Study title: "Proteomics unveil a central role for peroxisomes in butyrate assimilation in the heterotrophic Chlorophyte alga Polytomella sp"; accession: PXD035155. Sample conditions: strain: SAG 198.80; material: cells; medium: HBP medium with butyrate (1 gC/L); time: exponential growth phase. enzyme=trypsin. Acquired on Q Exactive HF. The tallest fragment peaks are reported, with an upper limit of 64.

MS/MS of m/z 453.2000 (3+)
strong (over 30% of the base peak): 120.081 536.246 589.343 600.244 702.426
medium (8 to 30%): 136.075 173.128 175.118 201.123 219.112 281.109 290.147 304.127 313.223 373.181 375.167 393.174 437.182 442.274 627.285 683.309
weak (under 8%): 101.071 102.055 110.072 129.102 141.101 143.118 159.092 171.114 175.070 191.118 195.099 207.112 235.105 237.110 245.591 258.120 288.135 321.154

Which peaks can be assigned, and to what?
175.118 = y1 +R; 290.147 = y2 +D; 437.182 = y3 +M[Oxidation]; 600.244 = y4 +Y; 175.070 = b2 +SS; 393.174 = b4 +FA; 373.181 = y3-CH4SO; 536.246 = y4-CH4SO; 683.309 = y5-CH4SO; 304.127 = b3-H2O; 375.167 = b4-H2O; 120.081 = F immonium; 136.075 = Y immonium

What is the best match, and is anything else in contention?
SSFAFAFYM[Oxidation]DR
P(correct): 99%

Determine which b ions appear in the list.
b2 and b4.

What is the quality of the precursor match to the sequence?
The expected m/z is 453.2009, making the error -2.0 ppm.

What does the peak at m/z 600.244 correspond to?
m/z 600.244 is identified as y4, representing the last 4 residues (YMDR), charge 1+.

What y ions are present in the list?
y1, y2, y3 and y4.